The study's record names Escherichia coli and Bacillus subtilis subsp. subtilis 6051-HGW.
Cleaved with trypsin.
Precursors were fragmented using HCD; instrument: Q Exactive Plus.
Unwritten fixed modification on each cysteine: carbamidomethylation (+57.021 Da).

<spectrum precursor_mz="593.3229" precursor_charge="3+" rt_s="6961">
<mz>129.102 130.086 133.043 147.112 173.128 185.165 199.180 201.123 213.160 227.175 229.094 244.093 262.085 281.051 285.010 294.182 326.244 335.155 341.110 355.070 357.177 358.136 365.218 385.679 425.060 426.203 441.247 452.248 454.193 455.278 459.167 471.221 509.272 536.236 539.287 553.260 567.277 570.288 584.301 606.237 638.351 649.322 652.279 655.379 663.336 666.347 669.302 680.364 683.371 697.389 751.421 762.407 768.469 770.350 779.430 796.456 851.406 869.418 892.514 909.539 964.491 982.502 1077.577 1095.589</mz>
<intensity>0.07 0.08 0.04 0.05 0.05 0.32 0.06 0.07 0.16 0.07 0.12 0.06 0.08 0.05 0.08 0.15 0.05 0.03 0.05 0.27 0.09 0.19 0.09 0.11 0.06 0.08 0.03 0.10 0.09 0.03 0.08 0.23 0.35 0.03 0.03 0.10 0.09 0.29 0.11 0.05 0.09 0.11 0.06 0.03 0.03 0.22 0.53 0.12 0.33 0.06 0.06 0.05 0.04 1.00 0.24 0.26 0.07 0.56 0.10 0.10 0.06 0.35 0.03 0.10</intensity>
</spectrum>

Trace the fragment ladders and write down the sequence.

A neutral mass of 1776.947 Da follows from the precursor at m/z 593.3229 with charge 3+.

Starting from water plus a proton (19.018), the y series reads from the C-terminus:
y1 147.112: +128.094 = K
y2 294.182: +147.070 = F
y3 365.218: +71.036 = A
y4 452.248: +87.030 = S
y5 509.272: +57.024 = G
y6 669.302: +160.030 = C(+57.02)
y7 770.350: +101.048 = T
y8 869.418: +99.068 = V
y9 982.502: +113.084 = L/I
y10 1095.589: +113.087 = L/I
How far from the last y ion to MH+? 682.37 = unidentified residues

b series read N-terminus first; origin at a proton (1.007):
b2 213.160: +212.153 = a gap consistent with L/I + V
b4 441.247: +228.087 = a gap consistent with M + P, or N + N
b5 570.288: +129.041 = E
b6 683.371: +113.083 = L/I
b7 796.456: +113.085 = L/I
b8 909.539: +113.083 = L/I

These steps get as far as <212.153><228.087>ELLLVTCGSAFK, leaving the gaps open. I and L are not distinguished.

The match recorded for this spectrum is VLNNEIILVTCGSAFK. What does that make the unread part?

212.153: VL, 212.152 by calculation
228.087: NN, 228.086 by calculation
Its calculated mass is 1776.944 Da, and the precursor gives 1776.947.

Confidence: high
Annotation:
* 770.350 = y7
* 869.418 = y8
* 669.302 = y6
* 982.502 = y9
* 509.272 = y5
* 683.371 = b6
* 185.165 = a2
* 570.288 = b5
* 796.456 = b7
* 779.430 = b7-NH3
* 471.221 = int LNNE
* 666.347 = b6-NH3
* 358.136 = int NNE
* 213.160 = b2
* 294.182 = y2
* 229.094 = int NN
* 385.679 = y7²⁺
* 553.260 = b5-NH3
* 909.539 = b8
* 1095.589 = y10
* 892.514 = b8-NH3
* 452.248 = y4
* 357.177 = int NEI
* 365.218 = y3
* 426.203 = y8-H2O²⁺
* 262.085 = int TC
* 130.086 = y1-NH3
* 129.102 = y1-H2O
* 851.406 = y8-H2O
* 201.123 = int VT
* 227.175 = int II
* 199.180 = int II-CO
* 964.491 = y9-H2O
* 244.093 = int NE
* 652.279 = y6-NH3
* 147.112 = y1
* 173.128 = int VT-CO
* 326.244 = int ILV
* 133.043 = imm(C(cam))
* 655.379 = a6
* 539.287 = y10-H2O²⁺
* 335.155 = y6²⁺
* 1077.577 = y10-H2O
* 441.247 = b4